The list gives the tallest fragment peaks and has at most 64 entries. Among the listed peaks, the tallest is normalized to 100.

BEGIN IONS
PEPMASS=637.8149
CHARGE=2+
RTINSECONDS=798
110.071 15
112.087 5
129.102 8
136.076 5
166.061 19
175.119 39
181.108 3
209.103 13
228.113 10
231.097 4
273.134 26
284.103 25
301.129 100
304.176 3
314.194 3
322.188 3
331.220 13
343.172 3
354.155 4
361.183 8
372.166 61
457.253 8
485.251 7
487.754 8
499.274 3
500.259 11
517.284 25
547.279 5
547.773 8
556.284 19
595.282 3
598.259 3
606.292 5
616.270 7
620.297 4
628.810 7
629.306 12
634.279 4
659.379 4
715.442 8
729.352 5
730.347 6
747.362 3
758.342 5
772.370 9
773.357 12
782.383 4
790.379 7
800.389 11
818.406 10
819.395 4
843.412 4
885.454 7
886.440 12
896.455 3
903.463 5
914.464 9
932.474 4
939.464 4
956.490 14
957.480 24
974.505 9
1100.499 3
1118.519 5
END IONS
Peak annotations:
mz,ion
175.119,y1
331.220,y2
517.284,y4
790.379,y7
903.463,y8
974.505,y9
487.754,y9^2
556.284,y10^2
301.129,b2
372.166,b3
485.251,b4
758.342,b7
314.194,y2-NH3
499.274,y4-H2O
500.259,y4-NH3
343.172,y6-H2O^2
772.370,y7-H2O
773.357,y7-NH3
885.454,y8-H2O
886.440,y8-NH3
956.490,y9-H2O
957.480,y9-NH3
547.279,y10-H2O^2
547.773,y10-NH3^2
354.155,b3-H2O
273.134,a2
457.253,a4
730.347,a7
628.810,prec-H2O^2
629.306,prec-NH3^2
181.108,internal-HA-CO
209.103,internal-HA
322.188,internal-HAI
110.071,Imm-H
112.087,Imm-R-NH3
136.076,Imm-Y
Call: YHAISADGERR - 99%
PTMs: none
Monoisotopic mass: 1273.6163 Da
Mass error: -0.9 ppm
Backbone bonds with an ion: 7 of 10

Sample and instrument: Sample conditions: run type: standard. Fragmentation used: HCD. Source: synthetic peptides.